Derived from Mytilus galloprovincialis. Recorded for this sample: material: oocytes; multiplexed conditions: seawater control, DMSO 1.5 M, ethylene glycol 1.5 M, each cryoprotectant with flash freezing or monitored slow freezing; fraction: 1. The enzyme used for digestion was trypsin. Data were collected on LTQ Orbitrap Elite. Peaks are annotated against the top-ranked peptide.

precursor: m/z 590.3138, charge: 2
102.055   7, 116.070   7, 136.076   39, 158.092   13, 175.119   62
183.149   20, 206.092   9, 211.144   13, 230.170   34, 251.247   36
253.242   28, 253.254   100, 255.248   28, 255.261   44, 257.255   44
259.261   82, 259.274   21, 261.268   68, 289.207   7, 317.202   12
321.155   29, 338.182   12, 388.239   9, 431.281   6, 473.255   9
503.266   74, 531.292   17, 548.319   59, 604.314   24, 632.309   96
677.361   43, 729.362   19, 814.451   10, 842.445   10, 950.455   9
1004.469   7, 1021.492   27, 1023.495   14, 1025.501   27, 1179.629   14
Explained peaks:
175.119  y1
338.182  y2
548.319  y4
677.361  y5
317.202  b1
388.239  b2
503.266  b3
632.309  b4
729.362  b5
842.445  b6
158.092  y1-NH3
321.155  y2-NH3
531.292  y4-NH3
289.207  a1
604.314  a4
814.451  a6
183.149  int PI-CO
211.144  int PI
102.055  imm E
136.076  imm Y
230.170  intact tag
Sequence: (+229.16)-SADEPIYR [near certain, 99%]
Modifications: a TMT 6/10/11-plex tag on the N-terminus
Theoretical neutral mass: 1178.6134 Da
Precursor mass error: -0.3 ppm
Explained intensity: 51%
Cleavages seen: 7 of 7
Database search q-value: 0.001
From protein: Major vault protein (MGAL_10B062589, A0A8B6C847)
Position in protein: 7-14
Organism: Mytilus galloprovincialis
Order not fixed by the main ion series: none